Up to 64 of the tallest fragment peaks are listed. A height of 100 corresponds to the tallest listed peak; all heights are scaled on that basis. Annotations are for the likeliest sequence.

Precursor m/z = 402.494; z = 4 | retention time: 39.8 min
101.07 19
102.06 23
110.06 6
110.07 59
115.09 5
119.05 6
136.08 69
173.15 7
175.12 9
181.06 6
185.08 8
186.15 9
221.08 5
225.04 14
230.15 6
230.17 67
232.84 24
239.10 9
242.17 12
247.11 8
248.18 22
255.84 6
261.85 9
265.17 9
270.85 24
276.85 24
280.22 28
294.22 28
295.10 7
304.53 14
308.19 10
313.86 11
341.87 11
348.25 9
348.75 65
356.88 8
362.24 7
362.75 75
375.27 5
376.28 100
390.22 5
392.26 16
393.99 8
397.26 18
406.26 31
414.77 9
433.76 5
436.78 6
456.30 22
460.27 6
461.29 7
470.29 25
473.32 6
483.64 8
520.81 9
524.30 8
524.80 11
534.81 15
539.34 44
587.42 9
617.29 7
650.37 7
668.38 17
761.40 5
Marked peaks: imm. Q at 101.07 | imm. E at 102.06 | imm. H at 110.07 | imm. Y at 136.08 | cleaved tag at 230.17 | b(2)^3 at 242.17 | b(1)^2 at 294.22 | b(4)^3 at 313.86 | b(5)^3 at 356.88 | b(2)^2 at 362.75 | y(1) at 376.28 | b(3)-H2O^2 at 397.26 | b(3)^2 at 406.26 | b(4)-H2O^2 at 461.29 | b(4)^2 at 470.29 | b(5)^2 at 534.81 | y(2) at 539.34 | b(1) at 587.42 | y(3)-H2O at 650.37 | y(3) at 668.38
Rank 1: (tmt)-K(tmt)HSQEYK(tmt)
Match confidence: very strong
Alternative assignments: none in contention
Chemical formula: C64[13C]12H122N15[15N]3O19
Calculated mass: 1605.9447 Da
Explained intensity: 56%
Cleavages seen: 6 of 6
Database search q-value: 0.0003
Measured neutral mass: 1605.947 Da
Order not fixed by the main ion series: none

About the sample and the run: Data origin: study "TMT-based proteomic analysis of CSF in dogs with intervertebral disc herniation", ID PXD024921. Taxon: Canis lupus familiaris. Sample details: material: cerebrospinal fluid; multiplexed groups: intervertebral disc herniation and healthy control, with pooled internal standard. The protein sample was treated with trypsin for digestion. Analysis was carried out on Q Exactive Plus.